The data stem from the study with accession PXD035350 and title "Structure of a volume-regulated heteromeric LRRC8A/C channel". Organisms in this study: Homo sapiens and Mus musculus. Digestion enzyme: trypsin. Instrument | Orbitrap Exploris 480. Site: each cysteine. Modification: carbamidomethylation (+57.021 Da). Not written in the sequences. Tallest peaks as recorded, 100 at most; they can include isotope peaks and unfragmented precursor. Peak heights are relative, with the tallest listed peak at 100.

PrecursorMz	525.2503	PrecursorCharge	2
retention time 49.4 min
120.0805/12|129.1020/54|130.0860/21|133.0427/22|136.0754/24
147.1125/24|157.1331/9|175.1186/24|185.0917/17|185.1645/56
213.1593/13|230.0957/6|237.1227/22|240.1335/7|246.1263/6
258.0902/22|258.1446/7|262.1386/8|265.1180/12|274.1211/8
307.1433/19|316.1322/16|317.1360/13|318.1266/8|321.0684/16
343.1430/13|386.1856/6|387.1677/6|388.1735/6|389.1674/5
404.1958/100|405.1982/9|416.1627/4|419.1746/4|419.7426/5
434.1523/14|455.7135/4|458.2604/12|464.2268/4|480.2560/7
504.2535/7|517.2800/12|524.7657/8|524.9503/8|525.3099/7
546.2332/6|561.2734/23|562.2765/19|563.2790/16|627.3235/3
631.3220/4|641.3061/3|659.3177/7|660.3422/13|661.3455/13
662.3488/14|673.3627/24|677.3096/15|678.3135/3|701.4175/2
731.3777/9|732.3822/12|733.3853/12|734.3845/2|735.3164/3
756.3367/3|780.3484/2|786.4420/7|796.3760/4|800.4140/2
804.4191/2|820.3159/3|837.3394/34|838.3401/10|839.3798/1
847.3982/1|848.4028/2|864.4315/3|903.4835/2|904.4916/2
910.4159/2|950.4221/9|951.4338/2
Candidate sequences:
1. VLCCLPCK (prob. 99%)
Modifications: only the fixed ones
Formula: C43H76N12O12S3
Matched intensity: 44%
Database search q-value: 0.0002
Observed mass: 1048.486 Da
Assignments: 404.1958 -> y3, 185.1645 -> a2, 129.1020 -> y1-H2O, 837.3394 -> y6, 147.1125 -> y1, 133.0427 -> imm(C(cam)), 130.0860 -> y1-NH3, 307.1433 -> y2, 677.3096 -> y5, 434.1523 -> LCC internal, 213.1593 -> b2, 517.2800 -> y4, 838.3401 -> y6 isotope, 950.4221 -> y7, 405.1982 -> y3 isotope, 386.1856 -> y3-H2O, 387.1677 -> y3-NH3, 419.1746 -> y6++, 820.3159 -> y6-NH3, 678.3135 -> y5 isotope, 951.4338 -> y7 isotope